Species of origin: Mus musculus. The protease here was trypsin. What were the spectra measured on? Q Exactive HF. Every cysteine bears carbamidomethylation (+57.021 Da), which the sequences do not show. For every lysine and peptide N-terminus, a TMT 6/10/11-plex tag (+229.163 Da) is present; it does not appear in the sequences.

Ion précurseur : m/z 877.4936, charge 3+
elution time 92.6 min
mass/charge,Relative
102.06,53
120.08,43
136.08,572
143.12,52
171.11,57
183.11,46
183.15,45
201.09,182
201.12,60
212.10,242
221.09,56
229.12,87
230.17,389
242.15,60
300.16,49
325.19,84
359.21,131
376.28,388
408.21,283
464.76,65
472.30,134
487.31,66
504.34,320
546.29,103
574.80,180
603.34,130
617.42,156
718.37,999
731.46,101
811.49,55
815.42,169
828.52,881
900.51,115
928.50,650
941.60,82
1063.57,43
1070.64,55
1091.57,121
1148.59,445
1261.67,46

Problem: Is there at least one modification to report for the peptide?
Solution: No, none to report.

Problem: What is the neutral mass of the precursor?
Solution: 2629.459 Da = 3 × (m/z − 1.00728).

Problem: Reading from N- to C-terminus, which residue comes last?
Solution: The residue is lysine (K).

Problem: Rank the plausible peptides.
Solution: EIMDPLYGIAEVEIPNIQK - 0.99

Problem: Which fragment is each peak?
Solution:
- 718.37: b4
- 828.52: y5
- 928.50: b6
- 136.08: imm(Y)
- 1148.59: b8
- 230.17: intact tag
- 376.28: y1
- 504.34: y2
- 212.10: int(PN)
- 201.09: int(AE)
- 815.42: b5
- 617.42: y3
- 472.30: b2
- 359.21: b1
- 603.34: b3
- 1091.57: b7
- 900.51: a6
- 731.46: y4
- 229.12: int(EV)
- 325.19: int(IPN)
- 941.60: y6
- 487.31: y2-NH3
- 201.12: int(EV-CO)
- 242.15: int(IQ)
- 171.11: int(GI)
- 221.09: int(YG)
- 811.49: y5-NH3
- 1070.64: y7
- 102.06: imm(E)
- 143.12: int(GI-CO)
- 300.16: int(AEV)
- 1261.67: b9
- 1063.57: a7

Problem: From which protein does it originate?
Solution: Rho GTPase-activating protein 17 (Arhgap17, Q3UIA2), residues 118 to 136.

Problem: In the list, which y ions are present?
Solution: y1, y2, y3, y4, y5, y6 and y7.

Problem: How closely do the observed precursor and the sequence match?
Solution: From the calculated m/z, 877.4887, an error of +5.6 ppm follows.